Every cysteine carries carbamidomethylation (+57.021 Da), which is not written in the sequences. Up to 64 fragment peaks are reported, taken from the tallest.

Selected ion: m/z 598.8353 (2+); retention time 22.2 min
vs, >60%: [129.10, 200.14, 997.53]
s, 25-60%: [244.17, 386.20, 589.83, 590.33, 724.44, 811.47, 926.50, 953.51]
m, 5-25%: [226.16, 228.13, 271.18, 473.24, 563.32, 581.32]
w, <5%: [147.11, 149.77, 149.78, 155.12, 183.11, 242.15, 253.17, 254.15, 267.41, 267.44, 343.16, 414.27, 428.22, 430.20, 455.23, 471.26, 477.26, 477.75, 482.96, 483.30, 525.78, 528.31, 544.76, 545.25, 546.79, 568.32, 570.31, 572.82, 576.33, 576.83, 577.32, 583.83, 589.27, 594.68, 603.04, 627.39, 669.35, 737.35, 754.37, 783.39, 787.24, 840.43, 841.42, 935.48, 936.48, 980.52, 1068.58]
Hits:
1. AKADSPVNGLPK 99%
Modifications: none
Error: -0.0 ppm
Share of listed intensity explained: 89%
Neutral mass: 1195.656 Da
Stretches of unproven order: none
Assignments: 997.53 = y10, 200.14 = b2, 129.10 = y1-H2O, 244.17 = y2, 590.33 = p-NH3++, 953.51 = b10, 589.83 = p-H2O++, 386.20 = b4, 811.47 = y8, 724.44 = y7, 926.50 = y9, 563.32 = y11++, 473.24 = b5, 271.18 = b3, 226.16 = y2-H2O, 528.31 = y5, 253.17 = b3-H2O, 455.23 = b5-H2O, 414.27 = y4, 936.48 = b10-NH3, 669.35 = b7, 183.11 = b2-NH3, 840.43 = b9, 525.78 = b11++, 783.39 = b8, 147.11 = y1, 980.52 = y10-NH3, 254.15 = b3-NH3, 477.26 = b10++, 627.39 = y6

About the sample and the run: The sample: run type: standard. These are HCD spectra. No biological sample was used; the peptides were synthesised.